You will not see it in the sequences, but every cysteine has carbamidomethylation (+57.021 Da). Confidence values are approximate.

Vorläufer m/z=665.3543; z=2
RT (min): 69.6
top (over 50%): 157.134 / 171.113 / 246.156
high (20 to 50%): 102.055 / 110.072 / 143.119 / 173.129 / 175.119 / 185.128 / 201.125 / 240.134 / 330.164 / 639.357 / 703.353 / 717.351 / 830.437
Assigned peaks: {"y1 +R": 175.119, "y2 +A": 246.156, "y6": 717.351, "y7 +L": 830.437, "b2 +VA": 171.113, "b3-H2O": 240.134, "a2": 143.119, "int(SI-CO)": 173.129, "int(SI)": 201.125, "int(SIE)": 330.164, "immonium E": 102.055}
Peptide: VASIELQDIDAR
Confidence: 90%
Modifications: none
Precursor error: +0.3 ppm
Share of listed intensity explained: 68%
Cleavages seen: 5 of 11
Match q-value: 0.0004
Neutral mass: 1328.694 Da

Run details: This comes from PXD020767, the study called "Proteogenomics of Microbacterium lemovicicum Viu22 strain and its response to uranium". The biological material was derived from Microbacterium sp. LEw-1055. Experimental condition: strain: Viu22. Digestion protease: trypsin. Data were collected on Q Exactive HF.